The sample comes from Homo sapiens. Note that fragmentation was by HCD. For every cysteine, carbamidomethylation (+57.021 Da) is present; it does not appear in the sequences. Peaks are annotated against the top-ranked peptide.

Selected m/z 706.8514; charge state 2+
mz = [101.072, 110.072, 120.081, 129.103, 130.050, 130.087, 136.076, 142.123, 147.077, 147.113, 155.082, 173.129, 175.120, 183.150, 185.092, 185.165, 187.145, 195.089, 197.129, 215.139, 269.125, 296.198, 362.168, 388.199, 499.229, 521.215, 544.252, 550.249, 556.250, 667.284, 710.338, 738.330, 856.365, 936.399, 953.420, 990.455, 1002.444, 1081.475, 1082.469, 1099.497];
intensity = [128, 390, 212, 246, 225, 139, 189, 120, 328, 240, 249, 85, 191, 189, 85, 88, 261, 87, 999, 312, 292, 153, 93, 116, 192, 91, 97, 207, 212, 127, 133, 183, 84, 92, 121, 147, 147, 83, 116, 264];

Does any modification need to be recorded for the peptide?
No, nothing to report.

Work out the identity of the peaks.
y1 at 147.077, y4 at 362.168, y5 at 499.229, y6 at 556.250, y10 at 1002.444, y11 at 1099.497, y11²⁺ at 550.249, b2 at 215.139, y1-NH3 at 130.050, y7-NH3 at 667.284, y11-NH3 at 1082.469, b2-H2O at 197.129, b3-H2O at 296.198, a2 at 187.145, PG internal at 155.082, GH internal at 195.089, PGN internal at 269.125, PGNFQ internal at 544.252, imm(Q) at 101.072, imm(H) at 110.072, imm(F) at 120.081

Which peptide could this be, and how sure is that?
ITVPGNFQGHSGAQ (prob. 99%)

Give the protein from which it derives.
FACT complex subunit SSRP1 (SSRP1, Q08945), residues 326 to 339.

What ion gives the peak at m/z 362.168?
The ion y4 accounts for m/z 362.168: the last 4 residues (SGAQ), charge 1+.